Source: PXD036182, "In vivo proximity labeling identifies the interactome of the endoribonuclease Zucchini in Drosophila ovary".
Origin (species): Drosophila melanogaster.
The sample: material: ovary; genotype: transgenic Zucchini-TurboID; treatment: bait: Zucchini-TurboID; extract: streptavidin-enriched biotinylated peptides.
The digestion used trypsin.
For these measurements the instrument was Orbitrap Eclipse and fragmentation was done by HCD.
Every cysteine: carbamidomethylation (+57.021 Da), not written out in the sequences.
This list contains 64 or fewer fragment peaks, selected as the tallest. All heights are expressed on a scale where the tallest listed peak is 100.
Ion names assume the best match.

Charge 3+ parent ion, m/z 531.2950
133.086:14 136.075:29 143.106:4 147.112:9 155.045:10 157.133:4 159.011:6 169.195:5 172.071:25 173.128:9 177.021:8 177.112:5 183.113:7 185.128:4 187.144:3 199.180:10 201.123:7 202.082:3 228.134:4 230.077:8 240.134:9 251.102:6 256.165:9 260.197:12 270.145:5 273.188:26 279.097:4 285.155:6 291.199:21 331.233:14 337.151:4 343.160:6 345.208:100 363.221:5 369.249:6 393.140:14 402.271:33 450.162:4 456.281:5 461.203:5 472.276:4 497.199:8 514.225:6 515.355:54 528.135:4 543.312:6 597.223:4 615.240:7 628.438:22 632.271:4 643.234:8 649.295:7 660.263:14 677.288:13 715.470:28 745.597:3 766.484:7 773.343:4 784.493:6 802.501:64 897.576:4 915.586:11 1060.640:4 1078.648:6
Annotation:
  136.08 immonium Y
  147.11 y1
  155.05 b2-NH3
  157.13 internal IA-CO
  172.07 b2
  173.13 internal LS-CO
  183.11 internal LS-H2O
  185.13 internal IA
  201.12 internal LS
  202.08 internal ND-CO
  228.13 internal NI
  230.08 internal ND
  251.10 internal DY-CO
  256.17 internal IAA
  260.20 y2
  279.10 internal DY
  285.16 b3
  331.23 y3
  343.16 internal IND
  369.25 internal LIAA
  393.14 internal NDY
  402.27 y4
  497.20 b5-NH3
  514.23 b5
  515.36 y5
  628.44 y6
  649.30 a6
  660.26 b6-NH3
  677.29 b6
  715.47 y7
  773.34 b7-NH3
  784.49 y8-H2O
  802.50 y8
  897.58 y9-H2O
  915.59 y9
  1060.64 y10-H2O
  1078.65 y10
What it could be:
* GNINDYLSSLIAALK (prob. 0.99)
Mods: none
Elemental formula: C71H118N18O23
Monoisotopic mass: 1590.8617 Da
Precursor mass error: +0.9 ppm
Explained intensity: 63%
Backbone bonds with an ion: 12 of 14
Taxon: Drosophila melanogaster
Observed mass: 1590.863 Da